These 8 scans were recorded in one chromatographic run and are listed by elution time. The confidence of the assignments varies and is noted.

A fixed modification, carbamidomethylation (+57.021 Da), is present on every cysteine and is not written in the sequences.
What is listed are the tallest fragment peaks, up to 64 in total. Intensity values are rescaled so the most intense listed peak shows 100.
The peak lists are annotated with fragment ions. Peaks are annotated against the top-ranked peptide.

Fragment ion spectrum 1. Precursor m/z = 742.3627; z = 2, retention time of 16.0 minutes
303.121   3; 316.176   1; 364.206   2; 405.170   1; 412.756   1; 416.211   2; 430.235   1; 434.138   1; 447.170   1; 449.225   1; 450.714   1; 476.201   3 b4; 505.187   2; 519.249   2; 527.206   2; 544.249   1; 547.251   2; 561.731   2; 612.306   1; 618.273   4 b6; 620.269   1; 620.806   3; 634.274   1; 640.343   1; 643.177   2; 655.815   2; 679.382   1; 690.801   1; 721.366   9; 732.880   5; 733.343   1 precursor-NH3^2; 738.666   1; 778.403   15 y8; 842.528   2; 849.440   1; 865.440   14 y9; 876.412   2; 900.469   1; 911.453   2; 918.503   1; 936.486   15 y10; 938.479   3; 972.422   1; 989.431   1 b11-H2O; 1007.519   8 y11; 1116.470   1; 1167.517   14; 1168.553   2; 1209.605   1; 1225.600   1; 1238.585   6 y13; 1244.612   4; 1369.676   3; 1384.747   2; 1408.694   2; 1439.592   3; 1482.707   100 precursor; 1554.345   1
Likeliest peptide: LMACAASGSSALSTR picked at isotope +1
Match probability: 90%
Intensity explained: 61%

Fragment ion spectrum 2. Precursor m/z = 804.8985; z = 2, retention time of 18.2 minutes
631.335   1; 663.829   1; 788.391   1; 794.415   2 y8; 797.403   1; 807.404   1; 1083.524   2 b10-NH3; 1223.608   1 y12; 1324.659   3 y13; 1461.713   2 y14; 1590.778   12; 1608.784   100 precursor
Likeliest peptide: FHTN(deam)NTVLATGGYGR
Match probability: 50%
Lower-ranked matches: FHTNN(deam)TVLATGGYGR, 40%
Too few site-determining ions to place the modification firmly.

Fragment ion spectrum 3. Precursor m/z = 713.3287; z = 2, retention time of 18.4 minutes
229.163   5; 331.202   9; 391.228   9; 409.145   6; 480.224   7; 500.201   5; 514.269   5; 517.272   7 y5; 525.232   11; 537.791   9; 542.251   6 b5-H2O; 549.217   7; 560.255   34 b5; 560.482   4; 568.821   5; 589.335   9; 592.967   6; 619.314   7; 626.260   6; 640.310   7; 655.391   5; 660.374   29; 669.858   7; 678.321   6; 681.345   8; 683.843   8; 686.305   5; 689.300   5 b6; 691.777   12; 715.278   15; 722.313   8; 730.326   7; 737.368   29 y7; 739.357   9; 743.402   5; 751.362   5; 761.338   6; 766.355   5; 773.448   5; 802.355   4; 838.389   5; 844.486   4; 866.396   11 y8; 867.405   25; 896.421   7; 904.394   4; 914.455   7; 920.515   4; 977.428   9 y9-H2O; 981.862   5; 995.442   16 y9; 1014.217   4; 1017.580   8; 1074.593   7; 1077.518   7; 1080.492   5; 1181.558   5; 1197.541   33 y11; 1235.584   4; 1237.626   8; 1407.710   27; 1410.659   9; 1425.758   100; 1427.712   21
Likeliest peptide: DLTTEEGYAAAQ(deam)R
Match probability: 75%

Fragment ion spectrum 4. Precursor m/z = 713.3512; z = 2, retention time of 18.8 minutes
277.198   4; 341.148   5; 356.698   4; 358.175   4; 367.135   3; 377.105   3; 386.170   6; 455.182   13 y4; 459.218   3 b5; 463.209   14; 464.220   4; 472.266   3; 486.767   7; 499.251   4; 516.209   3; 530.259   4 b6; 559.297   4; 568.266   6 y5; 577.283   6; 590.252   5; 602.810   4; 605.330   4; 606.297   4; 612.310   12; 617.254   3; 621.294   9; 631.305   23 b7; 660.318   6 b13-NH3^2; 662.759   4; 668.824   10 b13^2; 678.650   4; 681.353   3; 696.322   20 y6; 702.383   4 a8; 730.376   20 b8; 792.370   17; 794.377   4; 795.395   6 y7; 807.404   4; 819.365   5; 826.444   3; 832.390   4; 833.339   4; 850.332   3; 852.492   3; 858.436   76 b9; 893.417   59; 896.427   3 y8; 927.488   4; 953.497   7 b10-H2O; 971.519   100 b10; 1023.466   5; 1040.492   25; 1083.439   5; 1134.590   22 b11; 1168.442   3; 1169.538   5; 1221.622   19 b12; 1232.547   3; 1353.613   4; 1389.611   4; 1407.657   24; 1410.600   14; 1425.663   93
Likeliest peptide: KADGSATVQLYSDA
Match probability: 99%
Precursor mass error: +6.7 ppm
Intensity explained: 45%

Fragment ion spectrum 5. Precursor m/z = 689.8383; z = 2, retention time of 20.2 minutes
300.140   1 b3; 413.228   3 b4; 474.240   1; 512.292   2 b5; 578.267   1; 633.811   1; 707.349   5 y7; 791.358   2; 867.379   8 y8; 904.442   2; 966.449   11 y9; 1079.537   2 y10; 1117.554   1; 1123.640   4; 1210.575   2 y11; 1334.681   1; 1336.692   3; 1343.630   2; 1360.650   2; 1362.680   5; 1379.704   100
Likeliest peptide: PAMIVCGGSAYPR
Match probability: 90%
Precursor mass error: +6.3 ppm
Intensity explained: 21%

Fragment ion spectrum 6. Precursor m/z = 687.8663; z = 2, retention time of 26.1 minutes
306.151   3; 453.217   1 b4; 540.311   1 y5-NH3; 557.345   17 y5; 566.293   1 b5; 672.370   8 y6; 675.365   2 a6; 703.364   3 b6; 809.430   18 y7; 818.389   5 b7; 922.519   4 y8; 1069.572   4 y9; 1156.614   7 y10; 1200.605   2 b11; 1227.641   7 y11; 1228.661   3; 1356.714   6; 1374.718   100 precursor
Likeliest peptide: FASFLHDPTIAR
Match probability: 99%
Precursor mass error: +6.4 ppm
Intensity explained: 94%

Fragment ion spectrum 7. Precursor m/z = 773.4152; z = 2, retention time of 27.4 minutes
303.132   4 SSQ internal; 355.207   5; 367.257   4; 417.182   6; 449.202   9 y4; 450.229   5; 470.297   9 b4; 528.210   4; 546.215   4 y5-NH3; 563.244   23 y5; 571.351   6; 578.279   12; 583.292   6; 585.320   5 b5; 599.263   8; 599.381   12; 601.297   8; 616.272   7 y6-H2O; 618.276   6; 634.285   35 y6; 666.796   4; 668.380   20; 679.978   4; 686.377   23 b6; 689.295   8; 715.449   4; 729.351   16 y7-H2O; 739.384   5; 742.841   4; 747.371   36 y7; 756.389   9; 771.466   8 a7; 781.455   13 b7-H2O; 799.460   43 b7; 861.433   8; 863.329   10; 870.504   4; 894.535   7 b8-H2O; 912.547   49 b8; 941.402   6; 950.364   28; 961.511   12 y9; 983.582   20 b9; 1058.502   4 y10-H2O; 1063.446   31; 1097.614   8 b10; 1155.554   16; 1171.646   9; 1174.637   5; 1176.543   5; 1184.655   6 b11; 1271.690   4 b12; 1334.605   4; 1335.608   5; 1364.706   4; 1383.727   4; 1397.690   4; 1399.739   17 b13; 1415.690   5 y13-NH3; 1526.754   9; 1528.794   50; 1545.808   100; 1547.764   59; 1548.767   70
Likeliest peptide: IDKIN(deam)TLLANSSQQ
Match probability: 98%
Precursor mass error: +7.3 ppm
Intensity explained: 39%

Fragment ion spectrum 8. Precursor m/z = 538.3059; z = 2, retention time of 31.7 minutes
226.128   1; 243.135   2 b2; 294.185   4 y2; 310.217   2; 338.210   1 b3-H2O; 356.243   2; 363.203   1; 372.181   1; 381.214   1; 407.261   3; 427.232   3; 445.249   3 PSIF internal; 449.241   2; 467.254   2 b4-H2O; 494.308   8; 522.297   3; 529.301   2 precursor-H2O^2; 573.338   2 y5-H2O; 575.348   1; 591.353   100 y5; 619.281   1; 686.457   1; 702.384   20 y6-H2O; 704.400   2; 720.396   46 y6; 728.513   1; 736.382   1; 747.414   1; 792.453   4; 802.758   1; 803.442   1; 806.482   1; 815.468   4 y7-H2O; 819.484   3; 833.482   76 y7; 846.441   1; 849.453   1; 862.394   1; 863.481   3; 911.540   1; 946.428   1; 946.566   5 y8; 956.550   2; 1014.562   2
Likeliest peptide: ELLEPSIFK
Match probability: 99%
Precursor mass error: +1.1 ppm
Intensity explained: 82%

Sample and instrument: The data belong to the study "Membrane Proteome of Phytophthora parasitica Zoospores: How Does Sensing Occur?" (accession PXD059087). Organism: Phytophthora nicotianae. Sample details: material: zoospore flagella membrane fraction; time: zoospore stage; medium: V8 liquid medium, then 2% water agar for 7 days, zoospores released in water; extract: membrane-enriched (Mem-PER), SDS-PAGE gel band in-gel tryptic digest. The sample was digested using trypsin. Instrument: timsTOF Pro.